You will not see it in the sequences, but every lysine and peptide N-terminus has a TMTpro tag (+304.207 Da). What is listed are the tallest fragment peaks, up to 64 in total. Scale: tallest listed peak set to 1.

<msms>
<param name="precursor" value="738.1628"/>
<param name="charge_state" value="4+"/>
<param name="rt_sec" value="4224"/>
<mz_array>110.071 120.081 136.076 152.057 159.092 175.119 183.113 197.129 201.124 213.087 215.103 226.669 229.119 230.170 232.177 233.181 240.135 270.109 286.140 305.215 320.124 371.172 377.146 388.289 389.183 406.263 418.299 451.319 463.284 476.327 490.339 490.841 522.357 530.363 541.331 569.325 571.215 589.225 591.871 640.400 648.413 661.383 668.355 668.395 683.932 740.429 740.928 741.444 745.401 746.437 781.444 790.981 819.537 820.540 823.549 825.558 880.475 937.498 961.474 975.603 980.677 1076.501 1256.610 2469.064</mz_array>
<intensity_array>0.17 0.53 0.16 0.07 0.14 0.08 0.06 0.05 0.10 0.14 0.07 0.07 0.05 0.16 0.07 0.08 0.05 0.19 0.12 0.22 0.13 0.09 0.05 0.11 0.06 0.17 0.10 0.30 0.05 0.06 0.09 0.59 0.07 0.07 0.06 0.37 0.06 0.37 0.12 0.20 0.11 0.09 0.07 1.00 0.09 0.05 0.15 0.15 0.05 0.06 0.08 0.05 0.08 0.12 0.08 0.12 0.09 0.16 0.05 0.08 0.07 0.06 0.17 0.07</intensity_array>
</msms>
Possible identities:
#1 TYVPDGFGDIVDALSDPKK [99%]
Molecular formula: C116[13C]21H216N24[15N]6O40
Calculated monoisotopic mass: 2948.6317 Da
Precursor mass error: -3.2 ppm
Matched intensity: 68%
Bond coverage: 13 of 18
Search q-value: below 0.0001
Species: Homo sapiens
Neutral mass: 2948.622 Da
Order not fixed by the main ion series: P4-D5, F7-D9, S15-D16, P17-K18
Identified fragments: 120.081 -> F immonium, 136.076 -> Y immonium, 183.113 -> internal-LS-H2O, 197.129 -> internal-VP, 201.124 -> internal-LS, 213.087 -> internal-PD, 215.103 -> internal-VD, 229.119 -> internal-DI, 270.109 -> internal-PDG, 286.140 -> internal-GDI, 305.215 -> cleaved tag, 320.124 -> internal-DGF, 377.146 -> internal-DGFG, 406.263 -> b1, 451.319 -> y1, 490.841 -> y3^2, 530.363 -> internal-PK, 541.331 -> a2, 569.325 -> b2, 589.225 -> internal-PDGFGD, 591.871 -> y5^2, 640.400 -> a3, 648.413 -> y6^2, 668.395 -> b3, 683.932 -> y7^2, 741.444 -> y8^2, 790.981 -> y9^2, 880.475 -> b5, 937.498 -> b6, 980.677 -> y3, 1256.610 -> b9

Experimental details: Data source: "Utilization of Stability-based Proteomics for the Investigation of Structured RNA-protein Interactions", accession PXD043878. The material is from Homo sapiens. Sample conditions: strain: LNCaP; material: nuclear lysate. Proteins were cut into peptides with trypsin. Fragmentation: HCD; instrument: Orbitrap Exploris 480.